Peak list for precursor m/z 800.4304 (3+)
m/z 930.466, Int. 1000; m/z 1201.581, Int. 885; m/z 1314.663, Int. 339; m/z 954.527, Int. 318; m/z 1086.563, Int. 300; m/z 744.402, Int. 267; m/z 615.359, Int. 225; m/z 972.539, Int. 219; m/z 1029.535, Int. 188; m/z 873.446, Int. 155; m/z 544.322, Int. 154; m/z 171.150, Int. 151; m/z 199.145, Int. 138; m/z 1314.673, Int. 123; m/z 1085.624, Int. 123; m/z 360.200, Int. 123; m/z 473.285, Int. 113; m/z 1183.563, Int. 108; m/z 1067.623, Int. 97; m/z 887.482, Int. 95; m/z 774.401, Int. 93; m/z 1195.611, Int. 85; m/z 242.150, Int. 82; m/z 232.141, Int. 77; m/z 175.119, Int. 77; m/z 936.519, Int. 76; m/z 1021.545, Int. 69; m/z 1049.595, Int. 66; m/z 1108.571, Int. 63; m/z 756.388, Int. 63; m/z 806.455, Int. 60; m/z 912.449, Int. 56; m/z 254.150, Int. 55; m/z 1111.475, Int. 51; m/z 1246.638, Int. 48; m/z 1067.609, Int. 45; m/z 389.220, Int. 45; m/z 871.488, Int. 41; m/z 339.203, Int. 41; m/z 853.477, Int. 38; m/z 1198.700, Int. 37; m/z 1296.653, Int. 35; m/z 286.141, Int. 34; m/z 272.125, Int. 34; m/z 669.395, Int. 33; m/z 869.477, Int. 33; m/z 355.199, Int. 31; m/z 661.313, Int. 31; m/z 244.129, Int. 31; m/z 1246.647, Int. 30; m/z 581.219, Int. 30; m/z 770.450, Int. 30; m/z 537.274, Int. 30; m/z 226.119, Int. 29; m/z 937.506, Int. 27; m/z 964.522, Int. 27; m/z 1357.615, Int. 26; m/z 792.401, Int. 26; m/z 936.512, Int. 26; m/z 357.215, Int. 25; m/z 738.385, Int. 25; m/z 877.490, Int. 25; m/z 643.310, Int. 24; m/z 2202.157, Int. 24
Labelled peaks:
- 171.15: a2
- 175.12: y1
- 199.15: b2
- 232.14: y2
- 242.15: int. IQ
- 244.13: int. KD
- 272.13: int. DGV
- 286.14: int. IDG
- 360.20: y3
- 473.29: y4
- 544.32: y5
- 615.36: y6
- 669.40: b6
- 744.40: y7
- 756.39: y15-NH3²⁺
- 770.45: b7
- 853.48: b8-H2O
- 871.49: b8
- 873.45: y8
- 912.45: y9-H2O
- 930.47: y9
- 954.53: b9-H2O
- 972.54: b9
- 1029.54: y10
- 1067.61: b10-H2O
- 1085.62: b10
- 1086.56: y11
- 1183.56: y12-H2O
- 1198.70: b11
- 1201.58: y12
- 1296.65: y13-H2O
- 1314.66: y13
Plausible peptides:
1) VVINKDTTTIIDGVGEEAAIQGR 0.99
Theoretical neutral mass: 2398.2704 Da | Precursor mass error: -0.4 ppm | Share of listed intensity explained: 78% | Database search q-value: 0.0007 | Neutral mass: 2398.269 Da | Order not shown by the fragments: I3-D6

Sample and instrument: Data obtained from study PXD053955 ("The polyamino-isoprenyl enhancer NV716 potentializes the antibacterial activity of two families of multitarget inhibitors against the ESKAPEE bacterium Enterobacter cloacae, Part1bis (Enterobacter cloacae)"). Sample source (organism): Enterobacter cloacae. Conditions of this sample: strain: ATCC 23355; material: cell lysate; extract: streptavidin enrichment of click-labelled proteins. Proteolysis: trypsin. For these measurements the instrument was Q Exactive Plus. Fragment m/z values are singly charged equivalents where a charge could be assigned, and as recorded otherwise.